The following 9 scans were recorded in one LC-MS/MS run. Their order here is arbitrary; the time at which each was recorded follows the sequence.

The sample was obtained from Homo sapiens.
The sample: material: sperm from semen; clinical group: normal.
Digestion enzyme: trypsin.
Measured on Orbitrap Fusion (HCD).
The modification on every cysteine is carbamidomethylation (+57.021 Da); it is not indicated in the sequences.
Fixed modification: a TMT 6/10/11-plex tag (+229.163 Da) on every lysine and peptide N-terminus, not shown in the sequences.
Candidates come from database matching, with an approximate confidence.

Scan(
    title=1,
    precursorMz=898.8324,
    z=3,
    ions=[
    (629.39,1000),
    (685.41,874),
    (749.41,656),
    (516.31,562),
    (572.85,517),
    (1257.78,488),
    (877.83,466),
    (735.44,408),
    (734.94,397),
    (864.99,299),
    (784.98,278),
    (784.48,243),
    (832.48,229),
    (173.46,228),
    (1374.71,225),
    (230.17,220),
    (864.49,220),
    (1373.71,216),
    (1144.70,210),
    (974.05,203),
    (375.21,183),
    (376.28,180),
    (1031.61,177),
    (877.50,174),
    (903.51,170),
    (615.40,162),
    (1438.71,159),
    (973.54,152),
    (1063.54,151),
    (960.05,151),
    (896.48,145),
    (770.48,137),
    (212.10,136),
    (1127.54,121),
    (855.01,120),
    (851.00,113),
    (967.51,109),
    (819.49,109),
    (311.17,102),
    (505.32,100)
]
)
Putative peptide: DTIKDLLPNVCAFPM[+15.9949]EK
Estimated probability: 0.99
Runners-up: -
Labelled peaks: 212.10 is internal PN; 230.17 is whole tag; 311.17 is internal PNV; 375.21 is y4^2; 376.28 is y1; 505.32 is y2; 516.31 is b5^2; 572.85 is b6^2; 629.39 is b7^2; 685.41 is y4-CH4SO; 734.94 is b9^2; 735.44 is b9^2+i; 749.41 is y4; 784.48 is b10^2; 784.98 is b10^2+i; 832.48 is y5-CH4SO; 864.49 is b11^2; 864.99 is b11^2+i; 877.50 is precursor-CH4SO^3; 877.83 is precursor-CH4SO^3+i; 896.48 is y5; 903.51 is y6-CH4SO; 967.51 is y6; 973.54 is b13^2; 974.05 is b13^2+i; 1031.61 is b5; 1063.54 is y7-CH4SO; 1127.54 is y7; 1144.70 is b6; 1257.78 is b7; 1373.71 is y10-CH4SO; 1374.71 is y10-CH4SO+i
Eluted at 31.8 min

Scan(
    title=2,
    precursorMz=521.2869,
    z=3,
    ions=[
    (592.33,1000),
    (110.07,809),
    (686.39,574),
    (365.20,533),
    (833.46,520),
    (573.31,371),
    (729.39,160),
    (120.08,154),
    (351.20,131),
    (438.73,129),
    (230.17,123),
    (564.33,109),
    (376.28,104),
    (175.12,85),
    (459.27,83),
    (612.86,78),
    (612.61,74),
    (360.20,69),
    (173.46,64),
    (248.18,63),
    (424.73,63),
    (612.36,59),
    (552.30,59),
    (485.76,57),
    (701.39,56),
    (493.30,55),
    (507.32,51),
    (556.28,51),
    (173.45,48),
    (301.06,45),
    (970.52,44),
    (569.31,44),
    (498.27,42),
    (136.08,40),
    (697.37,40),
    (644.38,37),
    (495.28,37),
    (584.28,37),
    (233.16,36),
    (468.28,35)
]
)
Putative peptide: AGYAHFLNVQGR
Estimated probability: 0.99
Runners-up: -
Labelled peaks: 110.07 is imm H; 120.08 is imm F; 136.08 is imm Y; 175.12 is y1; 230.17 is whole tag; 360.20 is y3; 365.20 is b5^2; 438.73 is b6^2; 459.27 is y4; 485.76 is y8^2; 493.30 is a3; 495.28 is b7^2; 552.30 is b8^2; 556.28 is y5-NH3; 564.33 is a4; 573.31 is y5; 592.33 is b4; 686.39 is y6; 701.39 is a5; 729.39 is b5; 833.46 is y7; 970.52 is y8
Eluted at 21.7 min

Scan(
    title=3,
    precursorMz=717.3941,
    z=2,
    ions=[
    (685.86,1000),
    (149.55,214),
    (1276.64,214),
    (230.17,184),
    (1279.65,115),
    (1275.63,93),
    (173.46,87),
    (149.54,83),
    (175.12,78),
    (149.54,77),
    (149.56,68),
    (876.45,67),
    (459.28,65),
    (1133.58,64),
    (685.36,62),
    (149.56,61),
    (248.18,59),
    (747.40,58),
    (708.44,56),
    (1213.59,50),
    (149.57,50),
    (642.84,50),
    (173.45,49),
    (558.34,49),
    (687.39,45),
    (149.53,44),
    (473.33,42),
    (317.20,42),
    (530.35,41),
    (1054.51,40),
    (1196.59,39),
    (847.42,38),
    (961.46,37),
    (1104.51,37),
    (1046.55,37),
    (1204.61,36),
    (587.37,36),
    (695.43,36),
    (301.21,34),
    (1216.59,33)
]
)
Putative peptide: ASAVECGGPK
Estimated probability: 0.99
Runners-up: -
Labelled peaks: 230.17 is whole tag; 301.21 is b1; 459.28 is b3; 473.33 is y2; 530.35 is y3; 558.34 is b4; 587.37 is y4; 687.39 is b5; 747.40 is y5; 847.42 is b6; 876.45 is y6; 961.46 is b8; 1046.55 is y8; 1133.58 is y9
Eluted at 14.9 min

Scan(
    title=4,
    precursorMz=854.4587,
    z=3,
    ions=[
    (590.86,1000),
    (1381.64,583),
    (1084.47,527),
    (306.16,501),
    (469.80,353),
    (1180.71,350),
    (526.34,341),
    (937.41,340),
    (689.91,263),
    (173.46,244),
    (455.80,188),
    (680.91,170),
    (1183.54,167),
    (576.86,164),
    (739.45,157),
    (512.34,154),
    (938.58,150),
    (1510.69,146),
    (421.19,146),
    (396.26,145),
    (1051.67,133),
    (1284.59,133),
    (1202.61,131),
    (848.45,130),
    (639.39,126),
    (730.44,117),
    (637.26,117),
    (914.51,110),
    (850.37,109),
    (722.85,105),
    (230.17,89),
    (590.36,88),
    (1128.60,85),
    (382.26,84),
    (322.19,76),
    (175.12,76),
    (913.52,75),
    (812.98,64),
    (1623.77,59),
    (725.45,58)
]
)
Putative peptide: KGFFIEPTVFSNVTDDMR
Estimated probability: 0.99
Runners-up: -
Labelled peaks: 175.12 is y1; 230.17 is whole tag; 306.16 is y2; 396.26 is b3^2; 421.19 is y3; 469.80 is b4^2; 526.34 is b5^2; 590.86 is b6^2; 637.26 is y5; 639.39 is b7^2; 680.91 is b8-H2O^2; 689.91 is b8^2; 730.44 is b9-H2O^2; 739.45 is b9^2; 812.98 is b10^2; 848.45 is precursor-H2O^3; 850.37 is y7; 913.52 is b12^2; 937.41 is y8; 938.58 is b4; 1051.67 is b5; 1084.47 is y9; 1128.60 is b16^2; 1180.71 is b6; 1183.54 is y10; 1284.59 is y11; 1381.64 is y12; 1510.69 is y13; 1623.77 is y14
Eluted at 32.5 min

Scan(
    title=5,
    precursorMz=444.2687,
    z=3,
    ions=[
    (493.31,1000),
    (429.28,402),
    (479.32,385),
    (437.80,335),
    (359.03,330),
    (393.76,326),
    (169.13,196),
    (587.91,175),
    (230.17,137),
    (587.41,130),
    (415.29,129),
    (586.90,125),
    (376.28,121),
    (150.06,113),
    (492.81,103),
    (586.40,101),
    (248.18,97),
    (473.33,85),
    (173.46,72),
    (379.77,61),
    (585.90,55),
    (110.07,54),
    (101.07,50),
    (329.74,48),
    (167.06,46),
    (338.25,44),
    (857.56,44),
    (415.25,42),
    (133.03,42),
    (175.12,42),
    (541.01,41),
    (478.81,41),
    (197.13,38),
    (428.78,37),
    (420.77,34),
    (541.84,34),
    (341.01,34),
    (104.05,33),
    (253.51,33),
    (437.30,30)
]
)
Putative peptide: KAQAQPVM
Estimated probability: 0.99
Runners-up: -
Labelled peaks: 101.07 is imm Q; 104.05 is imm M; 150.06 is y1; 230.17 is whole tag; 329.74 is b2^2; 393.76 is b3^2; 420.77 is b4-NH3^2; 429.28 is b4^2; 493.31 is b5^2; 541.84 is b6^2; 857.56 is b4
Eluted at 16.2 min

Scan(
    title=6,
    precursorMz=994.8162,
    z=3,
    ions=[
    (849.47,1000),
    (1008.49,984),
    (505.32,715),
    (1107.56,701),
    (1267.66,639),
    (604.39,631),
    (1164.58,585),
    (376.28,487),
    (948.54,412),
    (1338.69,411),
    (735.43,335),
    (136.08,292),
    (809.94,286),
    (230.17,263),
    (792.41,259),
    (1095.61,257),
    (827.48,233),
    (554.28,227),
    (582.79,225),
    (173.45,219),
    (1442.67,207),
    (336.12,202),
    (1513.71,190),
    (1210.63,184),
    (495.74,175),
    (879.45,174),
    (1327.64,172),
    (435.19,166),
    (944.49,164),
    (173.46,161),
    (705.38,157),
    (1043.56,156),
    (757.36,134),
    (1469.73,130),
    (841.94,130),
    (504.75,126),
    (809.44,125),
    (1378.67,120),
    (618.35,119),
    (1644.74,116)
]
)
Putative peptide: IM[+15.9949]QSSSEVGYDAMAGDFVNMVEK
Estimated probability: 0.99
Runners-up: -
Labelled peaks: 136.08 is imm Y; 230.17 is whole tag; 336.12 is internal GYD; 376.28 is y1; 435.19 is internal VGYD; 505.32 is y2; 604.39 is y3; 618.35 is b3; 705.38 is b4; 735.43 is y4; 792.41 is b5; 849.47 is y5; 879.45 is b6; 944.49 is b7-CH4SO; 948.54 is y6; 1008.49 is b7; 1043.56 is b8-CH4SO; 1095.61 is y7; 1107.56 is b8; 1164.58 is b9; 1210.63 is y8; 1267.66 is y9; 1327.64 is b10; 1338.69 is y10; 1378.67 is b11-CH4SO; 1442.67 is b11; 1469.73 is y11; 1513.71 is b12; 1644.74 is b13
Eluted at 34.0 min

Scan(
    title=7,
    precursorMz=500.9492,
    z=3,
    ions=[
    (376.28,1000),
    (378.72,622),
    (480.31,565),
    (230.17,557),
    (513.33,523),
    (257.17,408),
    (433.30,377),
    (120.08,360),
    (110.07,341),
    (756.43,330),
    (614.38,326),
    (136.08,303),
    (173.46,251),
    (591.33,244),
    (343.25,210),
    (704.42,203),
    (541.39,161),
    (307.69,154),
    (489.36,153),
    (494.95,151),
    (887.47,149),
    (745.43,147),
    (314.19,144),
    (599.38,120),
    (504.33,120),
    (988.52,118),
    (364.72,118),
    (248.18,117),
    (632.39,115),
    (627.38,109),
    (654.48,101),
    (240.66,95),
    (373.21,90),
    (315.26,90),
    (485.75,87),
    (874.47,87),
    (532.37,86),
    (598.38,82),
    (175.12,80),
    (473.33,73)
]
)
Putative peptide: LHFEMTHK
Estimated probability: 0.90
Runners-up: -
Labelled peaks: 110.07 is imm H; 120.08 is imm F; 230.17 is whole tag; 240.66 is b2^2; 257.17 is y2^2; 307.69 is y3^2; 314.19 is b3^2; 315.26 is a1; 343.25 is b1; 373.21 is y4^2; 376.28 is y1; 378.72 is b4^2; 480.31 is b2; 485.75 is b6-H2O^2; 494.95 is precursor-H2O^3; 513.33 is y2; 599.38 is a3; 614.38 is y3; 627.38 is b3; 745.43 is y4; 756.43 is b4; 874.47 is y5; 887.47 is b5; 988.52 is b6
Eluted at 39.1 min

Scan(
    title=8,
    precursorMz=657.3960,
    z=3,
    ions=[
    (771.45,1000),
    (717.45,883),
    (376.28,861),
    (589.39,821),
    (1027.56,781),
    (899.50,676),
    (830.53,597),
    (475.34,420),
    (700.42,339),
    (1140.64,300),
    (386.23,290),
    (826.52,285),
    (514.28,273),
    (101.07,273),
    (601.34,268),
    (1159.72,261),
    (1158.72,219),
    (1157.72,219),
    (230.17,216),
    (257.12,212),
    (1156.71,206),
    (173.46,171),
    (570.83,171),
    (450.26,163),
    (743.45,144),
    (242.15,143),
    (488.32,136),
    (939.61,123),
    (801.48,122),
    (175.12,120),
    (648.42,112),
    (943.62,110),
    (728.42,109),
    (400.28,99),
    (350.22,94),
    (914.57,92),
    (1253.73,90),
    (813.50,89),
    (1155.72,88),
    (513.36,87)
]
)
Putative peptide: ELEGLQQLLQNVK
Estimated probability: 0.99
Runners-up: -
Labelled peaks: 101.07 is imm Q; 230.17 is whole tag; 242.15 is internal LQ; 257.12 is internal QQ; 376.28 is y1; 475.34 is y2; 589.39 is y3; 601.34 is b3; 700.42 is y4-NH3; 717.45 is y4; 743.45 is a5; 771.45 is b5; 813.50 is y5-NH3; 830.53 is y5; 899.50 is b6; 943.62 is y6; 1027.56 is b7; 1140.64 is b8; 1253.73 is b9
Eluted at 35.1 min

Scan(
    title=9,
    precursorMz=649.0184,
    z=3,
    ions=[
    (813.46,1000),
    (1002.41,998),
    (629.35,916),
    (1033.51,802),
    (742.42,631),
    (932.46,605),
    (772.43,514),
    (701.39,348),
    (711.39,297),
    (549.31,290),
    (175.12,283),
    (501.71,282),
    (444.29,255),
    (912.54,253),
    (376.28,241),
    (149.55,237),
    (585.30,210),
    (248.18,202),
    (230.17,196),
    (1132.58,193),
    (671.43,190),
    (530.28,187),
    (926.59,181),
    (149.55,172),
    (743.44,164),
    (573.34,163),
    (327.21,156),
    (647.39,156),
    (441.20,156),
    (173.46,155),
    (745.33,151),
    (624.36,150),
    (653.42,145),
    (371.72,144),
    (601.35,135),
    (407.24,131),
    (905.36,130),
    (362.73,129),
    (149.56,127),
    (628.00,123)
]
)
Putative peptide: QDGVLAVTCAQEGVIR
Estimated probability: 0.99
Runners-up: -
Labelled peaks: 175.12 is y1; 230.17 is whole tag; 444.29 is y4; 530.28 is b3; 573.34 is y5; 601.35 is a4; 629.35 is b4; 701.39 is y6; 742.42 is b5; 772.43 is y7; 813.46 is b6; 912.54 is b7; 932.46 is y8; 1033.51 is y9; 1132.58 is y10
Eluted at 24.4 min